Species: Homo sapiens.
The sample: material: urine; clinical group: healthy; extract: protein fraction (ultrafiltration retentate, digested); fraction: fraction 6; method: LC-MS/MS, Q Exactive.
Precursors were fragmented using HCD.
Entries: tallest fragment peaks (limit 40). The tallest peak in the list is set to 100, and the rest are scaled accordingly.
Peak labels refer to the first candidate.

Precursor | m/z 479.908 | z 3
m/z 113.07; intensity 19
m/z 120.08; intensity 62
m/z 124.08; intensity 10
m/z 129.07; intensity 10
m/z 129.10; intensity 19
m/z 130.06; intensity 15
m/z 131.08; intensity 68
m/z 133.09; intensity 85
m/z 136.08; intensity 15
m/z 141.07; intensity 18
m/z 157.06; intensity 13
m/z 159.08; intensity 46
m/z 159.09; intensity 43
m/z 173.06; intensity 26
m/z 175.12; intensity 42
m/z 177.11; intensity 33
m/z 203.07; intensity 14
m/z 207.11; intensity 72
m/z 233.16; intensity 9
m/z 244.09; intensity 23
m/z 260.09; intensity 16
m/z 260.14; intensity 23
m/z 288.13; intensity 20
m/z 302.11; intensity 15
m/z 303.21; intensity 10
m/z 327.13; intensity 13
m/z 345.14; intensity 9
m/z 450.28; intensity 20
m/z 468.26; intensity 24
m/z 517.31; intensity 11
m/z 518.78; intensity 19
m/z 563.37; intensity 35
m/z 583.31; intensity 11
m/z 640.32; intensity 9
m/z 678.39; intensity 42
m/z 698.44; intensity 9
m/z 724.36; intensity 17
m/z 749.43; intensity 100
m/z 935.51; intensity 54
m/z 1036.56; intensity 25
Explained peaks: {"y1": 175.12, "y2": 303.21, "y3": 450.28, "y4": 563.37, "y5": 678.39, "y6": 749.43, "y7": 935.51, "y7++": 468.26, "y8": 1036.56, "y8++": 518.78, "y11++": 640.32, "b2": 159.08, "b2-H2O": 141.07, "a2": 131.08, "internal-GA": 129.07, "internal-DG": 173.06, "internal-SD": 203.07, "internal-DGA": 244.09, "internal-SDG": 260.09, "internal-TW-CO": 260.14, "internal-TW": 288.13, "internal-DGAT": 345.14, "imm. F": 120.08, "imm. W": 159.09}
Best match: ASDGATWADIFKR (near certain, 99%)
Modified residues: none
Theoretical neutral mass: 1436.7048 Da
Explained intensity: 67%
Cleavages seen: 9 of 12
From protein: Putative phospholipase B-like 2 (PLBD2, Q8NHP8)
Position in protein: 356-368
Organism: Homo sapiens